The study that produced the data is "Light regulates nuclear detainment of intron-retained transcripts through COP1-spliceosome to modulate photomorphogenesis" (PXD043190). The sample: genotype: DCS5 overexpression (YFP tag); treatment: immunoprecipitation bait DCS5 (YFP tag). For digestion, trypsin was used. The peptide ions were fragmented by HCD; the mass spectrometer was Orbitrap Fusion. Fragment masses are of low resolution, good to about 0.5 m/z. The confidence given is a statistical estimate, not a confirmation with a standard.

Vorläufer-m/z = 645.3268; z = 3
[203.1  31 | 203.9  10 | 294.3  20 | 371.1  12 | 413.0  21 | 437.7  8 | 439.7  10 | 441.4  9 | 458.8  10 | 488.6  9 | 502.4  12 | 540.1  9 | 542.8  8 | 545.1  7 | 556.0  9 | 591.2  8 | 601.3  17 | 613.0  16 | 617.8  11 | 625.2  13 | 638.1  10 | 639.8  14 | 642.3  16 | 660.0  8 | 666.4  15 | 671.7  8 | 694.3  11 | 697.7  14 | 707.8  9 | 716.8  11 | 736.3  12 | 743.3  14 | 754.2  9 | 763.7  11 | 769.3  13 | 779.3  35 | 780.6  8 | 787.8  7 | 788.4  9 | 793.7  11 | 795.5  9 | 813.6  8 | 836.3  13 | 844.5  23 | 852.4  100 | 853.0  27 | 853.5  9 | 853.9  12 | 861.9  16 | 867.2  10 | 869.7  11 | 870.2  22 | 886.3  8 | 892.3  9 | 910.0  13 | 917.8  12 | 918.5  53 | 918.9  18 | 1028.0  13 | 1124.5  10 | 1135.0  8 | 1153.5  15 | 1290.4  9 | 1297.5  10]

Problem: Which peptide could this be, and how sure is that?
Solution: VMEERPLENGLDSGIFK [firm]

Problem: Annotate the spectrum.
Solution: 203.1 a2; 294.3 y2; 540.1 y10 2+; 666.4 y6; 736.3 b13 2+; 779.3 y7; 788.4 y14 2+; 836.3 y8; 852.4 y15 2+; 918.5 y16 2+

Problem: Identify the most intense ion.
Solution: What appears at m/z 852.4 is y15 2+, namely the last 15 residues (EERPLENGLDSGIFK), charge 2+.